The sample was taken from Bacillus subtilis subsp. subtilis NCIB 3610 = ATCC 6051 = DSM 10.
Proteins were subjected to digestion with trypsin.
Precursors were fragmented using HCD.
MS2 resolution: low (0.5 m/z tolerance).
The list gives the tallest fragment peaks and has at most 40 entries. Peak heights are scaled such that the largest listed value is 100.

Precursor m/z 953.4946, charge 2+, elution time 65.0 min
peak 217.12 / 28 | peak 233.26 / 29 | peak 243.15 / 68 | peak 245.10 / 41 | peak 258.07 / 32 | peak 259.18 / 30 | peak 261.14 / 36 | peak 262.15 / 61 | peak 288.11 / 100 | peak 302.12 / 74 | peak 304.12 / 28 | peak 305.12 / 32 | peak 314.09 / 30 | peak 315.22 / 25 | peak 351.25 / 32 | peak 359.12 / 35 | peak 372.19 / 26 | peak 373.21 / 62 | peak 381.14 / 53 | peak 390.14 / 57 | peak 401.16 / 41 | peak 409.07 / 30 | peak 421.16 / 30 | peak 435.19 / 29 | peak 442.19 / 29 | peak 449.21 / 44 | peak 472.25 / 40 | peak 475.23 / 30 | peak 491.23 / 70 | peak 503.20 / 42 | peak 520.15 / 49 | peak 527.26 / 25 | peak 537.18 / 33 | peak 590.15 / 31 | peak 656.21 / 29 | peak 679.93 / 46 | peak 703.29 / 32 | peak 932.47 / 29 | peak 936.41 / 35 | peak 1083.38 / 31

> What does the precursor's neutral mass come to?
Applying (m/z − 1.00728) × 2 yields 1904.975 Da.

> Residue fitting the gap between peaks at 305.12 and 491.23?
The residue matching the gap of 186.11 is tryptophan (W), residue mass 186.08.

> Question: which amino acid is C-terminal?
That is lysine (K).

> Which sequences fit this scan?
VGMLFPDTINDLVWGTK [very high]

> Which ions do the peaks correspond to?
y3 (305.12), y4 (491.23), y5 (590.15), y6 (703.29), y8 (932.47), y12²⁺ (679.93), b3 (288.11), b4 (401.16), a4 (373.21)

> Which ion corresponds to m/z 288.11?
The signal at m/z 288.11 is annotated b3: the first 3 residues (VGM), charge 1+.

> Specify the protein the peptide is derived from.
Transcriptional activator protein med (med, O32436), residues 30 to 46.

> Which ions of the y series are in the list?
y3, y4, y5, y6, y8 and y12.

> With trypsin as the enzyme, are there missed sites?
Zero.